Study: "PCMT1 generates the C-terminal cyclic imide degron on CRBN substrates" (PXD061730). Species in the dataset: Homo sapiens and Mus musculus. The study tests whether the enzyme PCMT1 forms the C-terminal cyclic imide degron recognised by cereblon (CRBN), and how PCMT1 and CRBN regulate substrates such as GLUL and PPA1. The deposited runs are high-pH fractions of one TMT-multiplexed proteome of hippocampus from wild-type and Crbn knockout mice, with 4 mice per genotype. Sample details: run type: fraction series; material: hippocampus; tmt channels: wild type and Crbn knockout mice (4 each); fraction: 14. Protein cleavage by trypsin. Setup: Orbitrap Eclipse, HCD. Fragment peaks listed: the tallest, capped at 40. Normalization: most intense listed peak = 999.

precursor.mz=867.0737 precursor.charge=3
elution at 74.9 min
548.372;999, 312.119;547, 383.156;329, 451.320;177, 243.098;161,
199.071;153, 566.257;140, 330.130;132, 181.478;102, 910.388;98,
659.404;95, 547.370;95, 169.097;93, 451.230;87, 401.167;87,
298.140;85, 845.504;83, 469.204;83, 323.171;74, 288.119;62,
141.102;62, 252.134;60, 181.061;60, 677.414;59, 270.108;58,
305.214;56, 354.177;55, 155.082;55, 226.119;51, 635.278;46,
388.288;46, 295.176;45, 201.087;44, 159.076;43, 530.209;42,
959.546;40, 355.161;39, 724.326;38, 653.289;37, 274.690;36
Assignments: 451.320 (y1); 548.372 (y2); 274.690 (y2(2+)); 677.414 (y3); 845.504 (y5); 959.546 (y7); 243.098 (b2); 330.130 (b3); 401.167 (b4); 530.209 (b5); 659.404 (y3-H2O); 312.119 (b3-H2O); 383.156 (b4-H2O); 141.102 (internal PA-CO); 155.082 (internal GP); 159.076 (internal SA); 169.097 (internal PA); 201.087 (internal AE); 226.119 (internal PGA); 252.134 (internal GPP); 270.108 (internal ESA-H2O); 288.119 (internal ESA); 298.140 (internal PAE); 323.171 (internal PPGA); 354.177 (internal PGAQ); 355.161 (internal GPAE); 451.230 (internal PPGAQ); 469.204 (internal PGAQD); 566.257 (internal PPGAQD); 305.214 (intact tag)
Proposed peptides:
#1 [Acetyl]-AESAESGGPPGAQDSAADGGPAEPK[TMTpro], 90%
Modified residues: acetylation on the N-terminus and a TMTpro tag on K25 | Theoretical neutral mass: 2598.2006 Da | Precursor error: -0.5 ppm | Cleavages seen: 9 of 24 | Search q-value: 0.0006 | Protein match: Ubiquilin-1 (Ubqln1, Q8R317) | Protein positions: 2-26 | Protein's organism: Mus musculus | Observed mass: 2598.199 Da | Order not shown by the fragments: A1-E2, S6-D18, P21-A22